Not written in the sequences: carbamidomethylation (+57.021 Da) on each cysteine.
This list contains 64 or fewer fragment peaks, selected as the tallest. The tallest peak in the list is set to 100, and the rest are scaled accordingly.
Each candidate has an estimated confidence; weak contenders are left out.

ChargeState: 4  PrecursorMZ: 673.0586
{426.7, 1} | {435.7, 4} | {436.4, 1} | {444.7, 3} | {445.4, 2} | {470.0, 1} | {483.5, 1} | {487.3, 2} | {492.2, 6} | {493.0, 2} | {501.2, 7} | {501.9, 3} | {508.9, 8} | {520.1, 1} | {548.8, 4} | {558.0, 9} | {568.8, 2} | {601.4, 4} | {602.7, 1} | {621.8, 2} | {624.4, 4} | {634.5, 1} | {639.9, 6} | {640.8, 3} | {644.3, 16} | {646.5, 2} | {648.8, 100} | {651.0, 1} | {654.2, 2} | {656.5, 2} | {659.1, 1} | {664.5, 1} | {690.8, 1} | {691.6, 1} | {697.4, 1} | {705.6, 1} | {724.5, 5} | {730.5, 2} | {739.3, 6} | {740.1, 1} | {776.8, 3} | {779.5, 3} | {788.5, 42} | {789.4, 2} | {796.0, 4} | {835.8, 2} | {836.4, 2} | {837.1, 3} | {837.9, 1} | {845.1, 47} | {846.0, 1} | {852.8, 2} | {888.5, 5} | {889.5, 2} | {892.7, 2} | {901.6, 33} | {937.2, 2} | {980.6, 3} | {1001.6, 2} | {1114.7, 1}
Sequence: TRETLESALLKS(ph)PS(ph)PDNNNVSEK - low; alternatively TRETLESALLKS(ph)PSPDNNNVS(ph)EK - very low; alternatively TRETLESALLKSPS(ph)PDNNNVS(ph)EK - very low
Same sequence; the site is what is uncertain.
Observed mass: 2688.205 Da
Peaks accounted for (best match):
b8++: 444.7
b9++: 501.2
y9++: 508.9
b10++: 558.0
b5: 601.4
p-H3PO4++++: 648.8
b12-H3PO4++: 656.5
y12++: 724.5
y13-H3PO4++: 739.3
y13++ or b14-H3PO4++: 788.5
y14-H3PO4++: 796.0
b15-H3PO4++: 837.1
y14++: 845.1
b8: 888.5
b8 isotope: 889.5
y15++: 901.6
y16++: 937.2
y17++: 980.6
b9: 1001.6

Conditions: The sample derives from Arabidopsis thaliana. Experimental condition: material: guard cell protoplasts; extract: phosphopeptide enrichment (HAMMOC titania). Enzymatic digestion was performed using trypsin. The peptides were measured on LTQ Orbitrap. The fragment scans are low resolution (about ±0.5 m/z).